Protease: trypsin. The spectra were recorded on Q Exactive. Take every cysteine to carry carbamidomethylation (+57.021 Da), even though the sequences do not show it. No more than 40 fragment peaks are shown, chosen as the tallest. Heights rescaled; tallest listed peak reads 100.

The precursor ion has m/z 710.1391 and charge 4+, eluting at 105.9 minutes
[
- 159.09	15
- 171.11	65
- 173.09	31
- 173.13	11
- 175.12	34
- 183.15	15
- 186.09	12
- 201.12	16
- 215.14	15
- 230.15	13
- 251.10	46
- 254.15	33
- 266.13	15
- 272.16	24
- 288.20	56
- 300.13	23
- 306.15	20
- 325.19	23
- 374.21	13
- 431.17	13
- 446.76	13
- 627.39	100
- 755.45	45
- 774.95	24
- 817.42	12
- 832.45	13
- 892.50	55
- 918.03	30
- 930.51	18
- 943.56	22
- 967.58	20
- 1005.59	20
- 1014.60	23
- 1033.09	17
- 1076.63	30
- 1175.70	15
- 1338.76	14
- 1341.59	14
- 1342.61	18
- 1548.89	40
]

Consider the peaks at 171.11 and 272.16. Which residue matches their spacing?
They sit 101.05 apart, and that matches threonine (T) (residue mass 101.05).

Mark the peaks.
[(627.39, "y5"), (171.11, "b2"), (288.20, "y2"), (892.50, "y7"), (755.45, "y6"), (1548.89, "y13"), (175.12, "y1"), (254.15, "b3-H2O"), (173.09, "internal TA"), (918.03, "y16 2+"), (1076.63, "y9"), (272.16, "b3"), (774.95, "y13 2+"), (300.13, "internal NGQ"), (325.19, "b4-H2O"), (1005.59, "y8"), (967.58, "y17 2+"), (1033.09, "y18 2+"), (201.12, "internal VT"), (1175.70, "y10"), (266.13, "internal HQ"), (1338.76, "y11"), (230.15, "internal TK"), (374.21, "internal PIY"), (431.17, "internal MNGQ"), (446.76, "y7 2+"), (832.45, "y22 3+"), (186.09, "internal GQ"), (173.13, "internal VT-CO")]

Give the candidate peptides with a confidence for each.
#1 AVTAMNGQMVGTKPIYVALHQPIEIR | 99%

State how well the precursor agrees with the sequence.
Calculated m/z 710.1346 implies an error of +6.4 ppm.

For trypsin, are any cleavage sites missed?
It has none.